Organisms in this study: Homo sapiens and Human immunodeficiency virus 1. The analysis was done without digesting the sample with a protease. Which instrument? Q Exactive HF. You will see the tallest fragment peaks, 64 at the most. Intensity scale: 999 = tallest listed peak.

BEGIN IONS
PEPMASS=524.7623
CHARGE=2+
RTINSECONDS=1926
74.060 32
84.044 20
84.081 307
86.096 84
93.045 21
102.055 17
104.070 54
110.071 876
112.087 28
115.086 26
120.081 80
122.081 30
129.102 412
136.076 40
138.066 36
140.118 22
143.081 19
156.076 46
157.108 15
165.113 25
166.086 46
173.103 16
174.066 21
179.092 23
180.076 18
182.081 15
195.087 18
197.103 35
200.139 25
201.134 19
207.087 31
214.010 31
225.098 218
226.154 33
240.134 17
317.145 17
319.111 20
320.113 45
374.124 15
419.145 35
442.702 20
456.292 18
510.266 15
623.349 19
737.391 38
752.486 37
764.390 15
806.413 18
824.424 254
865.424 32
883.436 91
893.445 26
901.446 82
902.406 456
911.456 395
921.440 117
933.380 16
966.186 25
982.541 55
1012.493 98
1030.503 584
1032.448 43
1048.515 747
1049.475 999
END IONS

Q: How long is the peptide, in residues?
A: Residues: 9.

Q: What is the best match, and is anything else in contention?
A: {"HSSNIRSTF": "99%"}

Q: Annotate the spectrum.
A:
74.06,Imm-T
86.10,Imm-L/I
110.07,Imm-H
112.09,Imm-R-NH3
120.08,Imm-F
166.09,y1
197.10,a2
207.09,b2-H2O
225.10,b2
510.27,y4
623.35,y5
737.39,y6
806.41,y7-H2O
824.42,y7
865.42,b8-H2O
883.44,b8
893.45,y8-H2O
911.46,y8
1048.52,precursor

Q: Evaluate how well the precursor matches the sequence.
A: The mass error is +0.3 ppm, as the calculated m/z is 524.7622.